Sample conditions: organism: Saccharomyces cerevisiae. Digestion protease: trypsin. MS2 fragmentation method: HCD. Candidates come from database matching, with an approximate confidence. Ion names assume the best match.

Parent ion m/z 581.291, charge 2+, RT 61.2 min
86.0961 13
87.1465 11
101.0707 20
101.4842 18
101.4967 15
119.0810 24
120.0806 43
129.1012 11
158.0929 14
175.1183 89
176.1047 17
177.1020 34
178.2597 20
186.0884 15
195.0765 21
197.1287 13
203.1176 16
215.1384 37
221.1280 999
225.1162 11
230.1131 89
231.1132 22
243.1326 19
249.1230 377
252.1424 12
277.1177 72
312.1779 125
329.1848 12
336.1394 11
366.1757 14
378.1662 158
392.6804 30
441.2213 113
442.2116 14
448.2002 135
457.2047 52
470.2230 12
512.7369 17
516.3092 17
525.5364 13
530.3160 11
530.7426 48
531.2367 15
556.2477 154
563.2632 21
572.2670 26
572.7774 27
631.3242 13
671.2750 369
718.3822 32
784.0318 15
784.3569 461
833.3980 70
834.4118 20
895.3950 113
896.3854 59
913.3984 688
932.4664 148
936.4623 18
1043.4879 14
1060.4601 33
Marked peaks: L/I immonium = 86.0961; Q immonium = 101.0707; y1-NH3+ = 158.0929; y1+ = 175.1183; b2+ = 230.1131; b3+ = 329.1848; y4+ = 516.3092; b5+ = 531.2367; precursor-NH3++ = 572.7774; y6+ = 718.3822; y7+ = 833.3980; y8+ = 932.4664; y9-NH3+ = 1043.4879
Possible sequences: {"TQVDSDVEIR": 0.90}
PTMs: none
Chemical formula: C47H80N14O20
Calculated monoisotopic mass: 1160.5673 Da
Bond coverage: 6 of 9
Precursor neutral mass: 1160.567 Da